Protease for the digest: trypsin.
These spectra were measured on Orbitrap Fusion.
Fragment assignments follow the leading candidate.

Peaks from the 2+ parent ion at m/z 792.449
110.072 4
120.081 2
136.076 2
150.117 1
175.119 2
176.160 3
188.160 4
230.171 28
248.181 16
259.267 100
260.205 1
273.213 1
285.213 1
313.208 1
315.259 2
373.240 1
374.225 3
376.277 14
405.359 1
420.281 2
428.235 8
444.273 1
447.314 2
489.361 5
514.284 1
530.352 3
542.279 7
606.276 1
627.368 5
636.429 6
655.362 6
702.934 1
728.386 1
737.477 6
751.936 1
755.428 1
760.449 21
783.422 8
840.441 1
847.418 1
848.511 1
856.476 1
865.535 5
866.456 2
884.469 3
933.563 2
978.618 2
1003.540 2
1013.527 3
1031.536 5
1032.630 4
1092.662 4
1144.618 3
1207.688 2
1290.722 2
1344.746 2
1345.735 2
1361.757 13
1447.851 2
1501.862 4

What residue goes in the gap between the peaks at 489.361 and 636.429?
Gap: 147.068 | Match: phenylalanine (F) | Residue mass: 147.068

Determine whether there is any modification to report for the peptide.
Affirmative: a TMT 6/10/11-plex tag on the N-terminus, oxidation on M1 and a TMT 6/10/11-plex tag on K9.

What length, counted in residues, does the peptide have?
The peptide is 9 residues long.

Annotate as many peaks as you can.
m/z 376.277: y1
m/z 489.361: y2
m/z 636.429: y3
m/z 737.477: y4
m/z 865.535: y5
m/z 978.618: y6
m/z 1092.662: y7
m/z 1207.688: y8
m/z 606.276: b3
m/z 847.418: b5
m/z 848.511: y5-NH3
m/z 428.235: b2-CH4SO
m/z 542.279: b3-CH4SO
m/z 655.362: b4-CH4SO
m/z 783.422: b5-CH4SO
m/z 884.469: b6-CH4SO
m/z 1031.536: b7-CH4SO
m/z 1144.618: b8-CH4SO
m/z 760.449: precursor-CH4SO++
m/z 120.081: Imm-F
m/z 230.171: whole tag

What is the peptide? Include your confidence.
[+229.1629]-M[+15.9949]DNIQTFIK[+229.1629]
P(correct): 99%